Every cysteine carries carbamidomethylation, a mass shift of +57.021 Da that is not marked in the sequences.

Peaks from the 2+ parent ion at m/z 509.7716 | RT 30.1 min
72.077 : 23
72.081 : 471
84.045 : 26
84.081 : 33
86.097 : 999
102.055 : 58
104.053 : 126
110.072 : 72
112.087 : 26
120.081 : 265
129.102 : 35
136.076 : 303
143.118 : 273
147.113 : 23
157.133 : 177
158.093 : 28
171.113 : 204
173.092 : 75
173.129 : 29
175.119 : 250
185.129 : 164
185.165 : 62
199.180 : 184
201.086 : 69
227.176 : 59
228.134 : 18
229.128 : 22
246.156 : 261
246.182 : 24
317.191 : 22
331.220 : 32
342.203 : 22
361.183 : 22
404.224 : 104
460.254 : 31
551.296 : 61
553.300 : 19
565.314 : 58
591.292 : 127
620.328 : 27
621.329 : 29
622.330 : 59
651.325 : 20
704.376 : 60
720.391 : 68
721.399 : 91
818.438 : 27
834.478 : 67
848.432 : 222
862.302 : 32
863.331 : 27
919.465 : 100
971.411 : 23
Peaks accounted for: 175.12 is y1 +R, 246.16 is y2 +A, 361.18 is y3 +D, 460.25 is y4 +V, 591.29 is y5 +M, 704.38 is y6 +L, 848.43 is y8 +GS, 919.47 is y9 +A, 171.11 is b2 +VA, 228.13 is b3 +G, 158.09 is y1-NH3, 229.13 is y2-NH3, 143.12 is a2, 72.08 is V immonium, 86.10 is L/I immonium, 104.05 is M immonium, 112.09 is R-NH3 immonium
Top candidate: VAGSLMVDAR
Confidence in the match: 0.99
Share of listed intensity explained: 57%; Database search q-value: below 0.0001; Source protein: RDD domain-containing protein (MLI01_16180, A0A4Y4BA51); Order not shown by the fragments: none

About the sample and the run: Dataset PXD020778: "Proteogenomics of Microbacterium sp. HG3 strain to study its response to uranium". This one is from Microbacterium sp. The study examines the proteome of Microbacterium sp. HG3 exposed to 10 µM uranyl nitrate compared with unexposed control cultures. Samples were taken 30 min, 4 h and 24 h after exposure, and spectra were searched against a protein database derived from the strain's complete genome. Experimental condition: strain: HG3. Cleavage enzyme: trypsin. For these measurements the instrument was Q Exactive HF.